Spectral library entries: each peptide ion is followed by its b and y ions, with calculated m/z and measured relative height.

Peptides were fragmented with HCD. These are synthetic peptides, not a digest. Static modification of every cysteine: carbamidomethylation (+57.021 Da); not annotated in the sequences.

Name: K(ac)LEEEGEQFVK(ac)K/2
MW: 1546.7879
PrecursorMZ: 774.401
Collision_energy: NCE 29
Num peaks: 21
147.113 12 y1
284.197 63 b2
317.218 57 y2
413.239 40 b3
416.287 20 y3
429.198 2 b7^2
542.282 12 b4
563.355 21 y4
671.325 8 b5
691.414 14 y5
728.346 3 b6
820.456 7 y6
857.389 3 b7
877.478 48 y7
985.447 6 b8
1006.520 35 y8
1132.516 5 b9
1135.563 44 y9
1231.584 4 b10
1264.606 100 y10
1377.690 20 y11

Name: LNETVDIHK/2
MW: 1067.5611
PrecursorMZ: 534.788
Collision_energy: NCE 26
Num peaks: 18
147.113 12 y1
228.134 73 b2
284.172 20 y2
356.703 2 y6^2
357.177 22 b3
397.256 18 y3
421.224 7 y7^2
458.225 6 b4
461.735 2 b8^2
478.246 53 y8^2
512.283 30 y4
557.293 2 b5
611.351 41 y5
672.320 4 b6
712.399 73 y6
841.441 100 y7
922.463 7 b8
955.484 38 y8

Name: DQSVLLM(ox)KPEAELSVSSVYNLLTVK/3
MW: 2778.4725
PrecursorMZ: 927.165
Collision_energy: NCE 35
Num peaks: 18
147.113 46 y1
244.093 83 b2
246.181 18 y2
331.125 43 b3
347.229 52 y3
430.193 30 b4
460.313 29 y4
543.277 25 b5
573.397 10 y5
656.361 20 b6
687.440 21 y6
779.395 12 b14^2
850.503 70 y7
949.572 21 y8
1036.604 38 y9
1123.636 100 y10
1222.704 21 y11
1309.736 29 y12

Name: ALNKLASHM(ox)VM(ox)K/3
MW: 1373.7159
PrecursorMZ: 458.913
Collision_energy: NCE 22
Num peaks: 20
147.113 3 y1
185.128 16 b2
294.148 1 y2
339.159 2 y5^2
382.675 5 y6^2
393.217 2 y3
418.194 8 y7^2
418.243 1 b8^2
427.266 14 b4
474.736 33 y8^2
538.783 2 y9^2
540.252 4 y4
540.350 3 b5
541.295 2 b10^2
595.805 100 y10^2
614.812 3 b11^2
652.347 11 y11^2
677.311 2 y5
764.343 2 y6
835.380 2 y7

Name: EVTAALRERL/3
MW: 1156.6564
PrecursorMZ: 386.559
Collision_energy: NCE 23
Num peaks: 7
132.102 1 y1
229.118 1 b2
343.719 4 y5^2
379.238 24 y6^2
414.756 38 y7^2
465.280 100 y8^2
514.814 4 y9^2

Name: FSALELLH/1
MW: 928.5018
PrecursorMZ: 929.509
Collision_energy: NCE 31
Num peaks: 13
156.077 100 y1
235.108 4 b2
269.161 70 y2
306.145 19 b3
382.245 38 y3
419.229 21 b4
511.287 21 y4
548.271 61 b5
624.372 10 y5
661.356 49 b6
695.409 6 y6
774.440 10 b7
782.441 2 y7

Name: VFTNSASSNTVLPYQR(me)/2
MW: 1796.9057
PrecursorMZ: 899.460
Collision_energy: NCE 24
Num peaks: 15
189.135 3 y1
247.144 4 b2
577.309 100 y4
620.304 4 b6
690.393 48 y5
776.392 16 y14^2
789.462 5 y6
1004.552 5 y8
1009.458 4 b10
1091.584 20 y9
1108.527 10 b11
1178.616 32 y10
1221.611 17 b12
1249.654 19 y11
1336.686 14 y12

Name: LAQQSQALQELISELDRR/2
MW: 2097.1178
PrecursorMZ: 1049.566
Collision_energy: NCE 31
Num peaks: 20
175.119 39 y1
185.128 5 b2
331.220 100 y2
441.246 5 b4
528.278 6 b5
559.331 8 y4
656.336 6 b6
686.383 5 y11^2
727.373 17 b7
775.406 7 y6
829.447 8 y14^2
840.457 10 b8
893.476 5 y15^2
957.506 9 y16^2
1001.574 7 y8
1097.559 13 b10
1210.643 5 b11
1323.727 6 b12
1767.912 7 b16
1924.013 5 b17

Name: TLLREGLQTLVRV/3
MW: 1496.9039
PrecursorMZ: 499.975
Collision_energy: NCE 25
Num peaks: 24
118.086 4 y1
215.139 45 b2
243.674 1 y4^2
274.187 4 y2
294.197 3 y5^2
328.223 4 b3
335.698 2 b6^2
358.227 4 y6^2
373.256 16 y3
392.240 11 b7^2
456.269 10 b8^2
484.324 1 b4
486.340 16 y4
506.793 5 b9^2
585.851 11 y10^2
587.388 39 y5
642.393 100 y11^2
670.388 31 b6
690.920 2 b12^2
698.935 5 y12^2
715.446 10 y6
783.472 44 b7
911.531 4 b8
1012.579 2 b9

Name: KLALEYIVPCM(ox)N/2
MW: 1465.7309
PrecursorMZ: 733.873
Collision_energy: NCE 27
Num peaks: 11
280.096 10 y2
313.223 1 b3
426.307 2 b4
440.127 7 y3
537.180 100 y4
555.350 5 b5
636.248 10 y5
718.413 5 b6
831.497 14 b7
930.566 60 b8
1187.649 2 b10

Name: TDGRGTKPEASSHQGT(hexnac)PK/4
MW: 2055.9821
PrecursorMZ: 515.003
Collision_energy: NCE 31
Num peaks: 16
147.113 5 y1
217.082 6 b2
244.166 100 y2
358.688 6 b7^2
407.214 13 b8^2
447.881 16 y11^3
471.736 11 b9^2
503.906 5 b15^3
507.254 22 b10^2
588.274 6 b6
594.286 6 b12^2
605.314 14 y4
662.816 45 b13^2
716.369 61 b7
726.845 12 b14^2
755.356 21 b15^2